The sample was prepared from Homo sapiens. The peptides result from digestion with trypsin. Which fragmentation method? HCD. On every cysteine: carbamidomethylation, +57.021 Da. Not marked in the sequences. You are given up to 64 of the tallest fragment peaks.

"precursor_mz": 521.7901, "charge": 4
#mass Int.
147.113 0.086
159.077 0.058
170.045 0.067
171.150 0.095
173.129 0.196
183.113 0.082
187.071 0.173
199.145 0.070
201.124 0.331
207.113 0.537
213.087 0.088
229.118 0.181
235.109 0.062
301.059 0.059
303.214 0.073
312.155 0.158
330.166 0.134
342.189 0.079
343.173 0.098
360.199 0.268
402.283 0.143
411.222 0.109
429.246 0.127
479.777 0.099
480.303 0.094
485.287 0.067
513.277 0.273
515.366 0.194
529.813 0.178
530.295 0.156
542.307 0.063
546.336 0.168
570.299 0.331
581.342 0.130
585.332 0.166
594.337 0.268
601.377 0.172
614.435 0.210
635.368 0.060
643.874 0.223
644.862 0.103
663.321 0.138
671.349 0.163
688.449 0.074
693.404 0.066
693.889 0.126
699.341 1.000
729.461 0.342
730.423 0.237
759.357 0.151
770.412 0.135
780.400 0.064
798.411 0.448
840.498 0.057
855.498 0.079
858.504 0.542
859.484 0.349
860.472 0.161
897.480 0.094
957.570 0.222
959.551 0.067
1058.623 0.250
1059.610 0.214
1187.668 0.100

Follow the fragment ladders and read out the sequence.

Precursor m/z 521.7901 at 4+ works out to 2083.131 Da neutral mass.

The y series is read from the C-terminus and starts from water plus a proton (19.018):
y1 147.113: +128.095 = K
y2 303.214: +156.101 = R
y3 402.283: +99.069 = V
y4 515.366: +113.083 = L/I
y5 614.435: +99.069 = V
y6 729.461: +115.026 = D
y7 858.504: +129.043 = E
y8 957.570: +99.066 = V
y9 1058.623: +101.053 = T
y10 1187.668: +129.045 = E
From the final y ion to the full peptide (MH+): 896.47 = residues left unassigned

b ladder, starting at 1.007 for a proton, read from the N-terminus:
b? 513.277: +512.270 = residues left unassigned
b? 570.299: +57.022 = G
b? 699.341: +129.042 = E
b? 798.411: +99.070 = V
b? 897.480: +99.069 = V

Result: [512.270 Da]GEVVETVEDVLVRK, incomplete where a mass is shown. Mass does not tell L from I, so L stands for either.

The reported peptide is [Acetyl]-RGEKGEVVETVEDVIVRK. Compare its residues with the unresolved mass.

512.270 = [Acetyl]-RGEK (calculated 512.271)
Its calculated mass is 2083.127 Da, and the precursor gives 2083.131.

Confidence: 0.90
Could also be: RGEK[Acetyl]GEVVETVEDVIVRK, 0.10
Assignments, taking the likeliest candidate: b6 (699.341), y7 (858.504), b7 (798.411), y6 (729.461), TV internal (201.124), b5 (570.299), b4 (513.277), y10²⁺ (594.337), y9 (1058.623), y11²⁺ (643.874), y8 (957.570), y5 (614.435), TV-CO internal (173.129), y4 (515.366), EV internal (229.118), y9²⁺ (529.813), GE internal (187.071), y10-H2O²⁺ (585.332), a6 (671.349), VET-H2O internal (312.155), y3 (402.283), a7 (770.412), VET internal (330.166), y10 (1187.668), VV-CO internal (171.150), b8 (897.480), y1 (147.113), TV-H2O internal (183.113), y2 (303.214), VV internal (199.145), a4 (485.287), y12²⁺ (693.404), b7-H2O (780.400), a5 (542.307), GE-CO internal (159.077), y7-H2O (840.498)